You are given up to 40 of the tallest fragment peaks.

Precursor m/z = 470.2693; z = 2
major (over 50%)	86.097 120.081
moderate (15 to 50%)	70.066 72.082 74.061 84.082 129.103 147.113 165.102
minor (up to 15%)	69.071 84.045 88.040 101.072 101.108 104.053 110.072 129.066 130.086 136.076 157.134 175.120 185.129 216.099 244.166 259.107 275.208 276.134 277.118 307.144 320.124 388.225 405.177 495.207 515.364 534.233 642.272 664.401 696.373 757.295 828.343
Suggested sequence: KM[Oxidation]EFKIK (low)
Assignments: 84.045 Imm-E-18, 84.082 Imm-K-17, 86.097 Imm-L/I, 101.108 a1, 104.053 Imm-M, 120.081 Imm-F, 129.103 y1-18, 130.086 y1-17, 147.113 y1, 259.107 b2-17, 276.134 b2, 277.118 EF internal, 405.177 b3, 534.233 b4-18, 664.401 y5

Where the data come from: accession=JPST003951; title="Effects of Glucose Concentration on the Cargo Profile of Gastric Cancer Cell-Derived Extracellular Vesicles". The sample was taken from Mus musculus. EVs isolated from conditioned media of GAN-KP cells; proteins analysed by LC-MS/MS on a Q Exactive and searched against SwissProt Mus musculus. The sample: strain: GAN-KP gastric cancer cells; material: extracellular vesicles from conditioned medium. Proteins were subjected to digestion with trypsin. MS/MS acquired on Q Exactive.